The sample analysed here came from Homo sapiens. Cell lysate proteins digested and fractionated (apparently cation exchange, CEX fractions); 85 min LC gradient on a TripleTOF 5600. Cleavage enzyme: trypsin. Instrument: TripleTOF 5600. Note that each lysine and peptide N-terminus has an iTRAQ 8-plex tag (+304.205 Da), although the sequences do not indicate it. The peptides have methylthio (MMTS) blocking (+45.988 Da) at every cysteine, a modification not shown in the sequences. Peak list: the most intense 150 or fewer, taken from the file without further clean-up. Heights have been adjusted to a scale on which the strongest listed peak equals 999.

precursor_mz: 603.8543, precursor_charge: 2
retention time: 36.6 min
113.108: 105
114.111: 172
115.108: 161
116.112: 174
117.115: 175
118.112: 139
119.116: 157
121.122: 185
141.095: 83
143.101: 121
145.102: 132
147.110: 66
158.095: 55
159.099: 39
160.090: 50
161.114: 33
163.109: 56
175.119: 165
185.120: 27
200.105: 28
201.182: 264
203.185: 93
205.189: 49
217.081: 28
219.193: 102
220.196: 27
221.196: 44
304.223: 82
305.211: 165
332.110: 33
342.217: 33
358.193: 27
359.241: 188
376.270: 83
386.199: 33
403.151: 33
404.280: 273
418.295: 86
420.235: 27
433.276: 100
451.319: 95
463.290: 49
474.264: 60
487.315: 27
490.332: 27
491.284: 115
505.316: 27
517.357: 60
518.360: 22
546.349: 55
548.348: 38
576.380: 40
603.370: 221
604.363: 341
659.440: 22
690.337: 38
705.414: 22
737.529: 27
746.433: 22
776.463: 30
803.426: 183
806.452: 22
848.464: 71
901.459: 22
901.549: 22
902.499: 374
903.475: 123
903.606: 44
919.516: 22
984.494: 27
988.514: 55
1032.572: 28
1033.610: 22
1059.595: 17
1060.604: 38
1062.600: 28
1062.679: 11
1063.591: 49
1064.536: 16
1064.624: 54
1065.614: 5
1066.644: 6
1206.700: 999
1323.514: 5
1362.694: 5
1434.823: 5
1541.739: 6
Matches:
  VLSEDAIR - 99%
Modified residues: only the fixed ones
Calculated mass: 1205.6923 Da
Precursor error: +1.5 ppm
Intensity explained: 49%
Cleavages seen: 6 of 7
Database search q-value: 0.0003
Species: Homo sapiens
Measured neutral mass: 1205.694 Da
Order not fixed by the main ion series: S3-E4
Interpreted peaks:
| m/z | ion |
|---|---|
| 113.11 | reporter ion |
| 114.11 | reporter ion |
| 115.11 | reporter ion |
| 116.11 | reporter ion |
| 117.12 | reporter ion |
| 118.11 | reporter ion |
| 119.12 | reporter ion |
| 121.12 | reporter ion |
| 158.10 | y1-NH3 |
| 175.12 | y1 |
| 305.21 | whole tag |
| 332.11 | int(SED) |
| 342.22 | y3-NH3 |
| 359.24 | y3 |
| 404.28 | b1 |
| 474.26 | y4 |
| 517.36 | b2 |
| 518.36 | b2 M+1 |
| 690.34 | y6 |
| 803.43 | y7 |
| 848.46 | b5 |
| 919.52 | b6 |
| 1032.57 | b7 |
| 1206.70 | precursor |